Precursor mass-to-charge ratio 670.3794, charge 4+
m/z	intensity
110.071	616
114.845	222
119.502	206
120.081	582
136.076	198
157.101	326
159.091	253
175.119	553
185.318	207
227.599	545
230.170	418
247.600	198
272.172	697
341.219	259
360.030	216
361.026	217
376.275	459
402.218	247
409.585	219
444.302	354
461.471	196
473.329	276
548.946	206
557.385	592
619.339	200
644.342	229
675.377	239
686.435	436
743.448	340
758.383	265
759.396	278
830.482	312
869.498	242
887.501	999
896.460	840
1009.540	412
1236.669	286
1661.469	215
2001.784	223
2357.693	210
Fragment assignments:
  175.119 y1+ +R
  272.172 y2+ +P
  759.396 y7+
  896.460 y8+ +H
  1009.540 y9+ +I
  1236.669 y11+ +NI
  675.377 y12++ +I
  444.302 b2+ +(+229.16)-TL
  557.385 b3+ +L
  686.435 b4+ +E
  743.448 b5+ +G
  830.482 b6+ +S
  887.501 b7+ +G
  869.498 b7-H2O+
  341.219 int(IIN)
  110.071 imm H
  230.170 whole tag
Putative peptide: (+229.16)-TLLEGSGLESIINIIHSSLAEPR
Posterior probability: 99%
Other contenders: none found
Modified residues: a TMT 6/10/11-plex tag on the N-terminus; Molecular formula: C115[13C]4H201N30[15N]O38; Monoisotopic mass: 2677.4853 Da; Precursor mass error: +1.2 ppm; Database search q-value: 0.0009; From protein: Fatty acid synthase (Fasn, P19096); Position in protein: 2476-2498; Observed mass: 2677.488 Da; Stretches of unproven order: T1-L2, L8-I11, N13-I14, S17-E21

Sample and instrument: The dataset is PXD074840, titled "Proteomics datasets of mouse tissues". Sample species: Mus musculus. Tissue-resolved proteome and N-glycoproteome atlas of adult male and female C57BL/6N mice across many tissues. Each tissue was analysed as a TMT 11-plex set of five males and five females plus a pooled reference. Sample conditions: strain: C57BL/6N; sex: male and female mixed in TMT set. Proteins were digested with trypsin. Which instrument and fragmentation? Orbitrap Exploris 240 and HCD.